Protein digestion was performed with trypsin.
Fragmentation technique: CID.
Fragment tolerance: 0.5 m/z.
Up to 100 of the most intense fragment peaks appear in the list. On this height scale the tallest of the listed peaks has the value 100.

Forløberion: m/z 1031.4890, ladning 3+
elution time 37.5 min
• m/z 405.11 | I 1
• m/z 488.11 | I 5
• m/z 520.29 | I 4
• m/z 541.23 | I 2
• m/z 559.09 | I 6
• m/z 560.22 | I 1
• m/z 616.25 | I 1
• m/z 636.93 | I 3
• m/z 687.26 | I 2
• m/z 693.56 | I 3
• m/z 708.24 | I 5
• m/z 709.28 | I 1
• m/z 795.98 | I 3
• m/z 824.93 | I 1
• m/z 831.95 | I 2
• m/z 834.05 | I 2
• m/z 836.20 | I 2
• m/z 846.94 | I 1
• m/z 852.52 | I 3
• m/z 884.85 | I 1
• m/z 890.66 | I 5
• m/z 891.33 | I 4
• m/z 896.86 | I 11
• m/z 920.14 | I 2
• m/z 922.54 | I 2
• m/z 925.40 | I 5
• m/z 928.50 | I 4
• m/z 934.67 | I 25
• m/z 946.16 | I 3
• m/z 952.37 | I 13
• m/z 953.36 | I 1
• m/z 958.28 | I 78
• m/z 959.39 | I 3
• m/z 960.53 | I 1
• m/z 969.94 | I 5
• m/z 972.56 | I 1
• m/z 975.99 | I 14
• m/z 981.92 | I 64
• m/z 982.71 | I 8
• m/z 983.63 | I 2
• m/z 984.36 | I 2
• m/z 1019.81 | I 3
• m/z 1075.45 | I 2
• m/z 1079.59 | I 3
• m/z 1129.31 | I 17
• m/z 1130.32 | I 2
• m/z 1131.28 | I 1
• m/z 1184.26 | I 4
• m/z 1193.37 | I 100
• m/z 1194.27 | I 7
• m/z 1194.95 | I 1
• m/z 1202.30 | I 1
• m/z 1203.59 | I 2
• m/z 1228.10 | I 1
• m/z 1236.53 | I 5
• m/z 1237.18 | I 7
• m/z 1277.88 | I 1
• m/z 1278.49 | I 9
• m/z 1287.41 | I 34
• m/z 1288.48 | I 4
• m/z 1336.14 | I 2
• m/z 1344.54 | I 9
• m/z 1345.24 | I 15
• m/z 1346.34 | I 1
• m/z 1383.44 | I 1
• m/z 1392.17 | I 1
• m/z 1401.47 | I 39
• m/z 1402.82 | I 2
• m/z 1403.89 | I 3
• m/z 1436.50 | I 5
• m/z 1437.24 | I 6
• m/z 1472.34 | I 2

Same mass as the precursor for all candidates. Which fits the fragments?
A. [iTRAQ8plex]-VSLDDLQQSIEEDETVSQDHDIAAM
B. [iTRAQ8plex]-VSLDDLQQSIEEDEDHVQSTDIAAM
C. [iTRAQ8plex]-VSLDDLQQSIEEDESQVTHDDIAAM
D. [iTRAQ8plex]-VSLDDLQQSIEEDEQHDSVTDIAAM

B
Match counts for b and y ions: 13 for A, 19 for B, 14 for C and 15 for D.

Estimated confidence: 0.99
Ion assignments: 520.29 = y5, 708.24 = y7, 709.28 = y7 isotope, 1079.59 = b16++, 1129.31 = b17++, 1184.26 = b18-H2O++, 1193.37 = b18++, 1203.59 = b8, 1278.49 = b20-H2O++ or b20-NH3++, 1287.41 = b20++, 1344.54 = b21++, 1345.24 = y24++, 1401.47 = b22++, 1403.89 = b10